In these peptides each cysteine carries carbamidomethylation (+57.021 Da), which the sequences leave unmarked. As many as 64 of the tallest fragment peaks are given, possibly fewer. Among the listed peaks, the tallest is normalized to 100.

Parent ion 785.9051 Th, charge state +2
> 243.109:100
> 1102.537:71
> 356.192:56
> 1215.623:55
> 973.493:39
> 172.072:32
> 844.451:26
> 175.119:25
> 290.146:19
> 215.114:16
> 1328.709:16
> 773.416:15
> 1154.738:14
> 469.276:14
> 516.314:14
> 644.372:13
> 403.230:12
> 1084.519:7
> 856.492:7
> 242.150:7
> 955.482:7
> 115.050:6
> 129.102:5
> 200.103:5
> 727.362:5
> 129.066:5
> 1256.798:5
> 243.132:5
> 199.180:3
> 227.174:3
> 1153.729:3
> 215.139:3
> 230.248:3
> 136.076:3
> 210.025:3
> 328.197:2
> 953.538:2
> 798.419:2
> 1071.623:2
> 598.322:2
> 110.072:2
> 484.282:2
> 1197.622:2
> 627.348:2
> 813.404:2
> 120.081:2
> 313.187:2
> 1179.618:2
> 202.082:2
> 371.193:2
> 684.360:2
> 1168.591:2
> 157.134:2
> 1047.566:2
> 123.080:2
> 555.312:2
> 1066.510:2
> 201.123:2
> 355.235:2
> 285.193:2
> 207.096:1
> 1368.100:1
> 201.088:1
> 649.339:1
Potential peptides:
  [Carbamyl]-AGALLEEAEQLLDR [very strong, 99%]
Theoretical neutral mass: 1569.7999 Da; Matched intensity: 87%; Cleavages seen: 13 of 13; Stretches of unproven order: none
Ions assigned: y1 +R at 175.12, y2 +D at 290.15, y3 +L at 403.23, y4 +L at 516.31, y5 +Q at 644.37, y6 +E at 773.42, y7 +A at 844.45, y8 +E at 973.49, y9 +E at 1102.54, y10 +L at 1215.62, y11 +L at 1328.71, b1 +[Carbamyl]-A at 115.05, b2 +G at 172.07, b3 +A at 243.11, b4 +L at 356.19, b5 +L at 469.28, b6 +E at 598.32, b7 +E at 727.36, b11 at 1168.59, y5-NH3 at 627.35, y8-H2O at 955.48, y9-H2O at 1084.52, y10-H2O at 1197.62, a3 at 215.11, a4 at 328.20, int GA at 129.07, int LL-CO at 199.18, int EA at 201.09, int LE-CO at 215.14, int LL at 227.17, int QL at 242.15, int LE at 243.13, int QLL at 355.24, int EQL at 371.19

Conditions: Organism: Homo sapiens. Conditions of this sample: material: lung tissue; clinical group: lung adenocarcinoma tumor; method: nanoLC-MS/MS, Q Exactive Plus, data-dependent, label-free. Fragment ions were generated by HCD.